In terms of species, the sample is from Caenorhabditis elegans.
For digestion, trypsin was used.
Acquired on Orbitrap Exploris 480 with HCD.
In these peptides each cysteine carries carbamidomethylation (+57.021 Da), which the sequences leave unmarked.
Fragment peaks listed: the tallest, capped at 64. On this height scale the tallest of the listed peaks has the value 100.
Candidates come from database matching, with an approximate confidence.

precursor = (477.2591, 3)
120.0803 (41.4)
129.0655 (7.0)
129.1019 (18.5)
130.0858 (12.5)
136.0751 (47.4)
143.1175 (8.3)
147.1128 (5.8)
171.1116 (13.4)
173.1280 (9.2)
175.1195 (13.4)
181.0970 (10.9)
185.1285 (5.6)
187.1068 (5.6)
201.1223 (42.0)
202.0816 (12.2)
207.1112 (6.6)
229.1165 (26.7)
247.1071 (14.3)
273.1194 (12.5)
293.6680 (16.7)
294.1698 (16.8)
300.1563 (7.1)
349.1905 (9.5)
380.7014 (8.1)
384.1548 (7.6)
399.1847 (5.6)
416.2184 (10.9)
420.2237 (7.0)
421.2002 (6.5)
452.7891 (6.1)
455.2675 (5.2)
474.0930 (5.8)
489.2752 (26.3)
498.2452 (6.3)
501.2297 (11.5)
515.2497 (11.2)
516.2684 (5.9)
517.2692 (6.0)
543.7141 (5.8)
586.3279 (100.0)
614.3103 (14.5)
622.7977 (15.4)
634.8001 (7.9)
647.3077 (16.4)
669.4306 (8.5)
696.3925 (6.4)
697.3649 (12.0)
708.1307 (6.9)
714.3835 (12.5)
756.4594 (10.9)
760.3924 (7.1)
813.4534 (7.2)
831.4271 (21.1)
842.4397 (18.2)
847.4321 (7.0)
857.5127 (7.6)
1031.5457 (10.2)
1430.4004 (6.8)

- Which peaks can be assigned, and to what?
  175.1195 [y1 +R], 647.3077 [y6], 760.3924 [y7 +I], 380.7014 [y7²⁺], 831.4271 [y8 +A], 416.2184 [y8²⁺], 1031.5457 [y10 +SI], 516.2684 [y10²⁺], 229.1165 [b2 +VE], 300.1563 [b3 +A], 515.2497 [y5-NH3], 201.1223 [a2]

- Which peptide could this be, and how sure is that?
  {"VEAVSIAIDDGKGR": "99%"}

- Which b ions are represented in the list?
  b2 and b3.

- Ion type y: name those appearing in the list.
  y1, y6, y7, y8 and y10.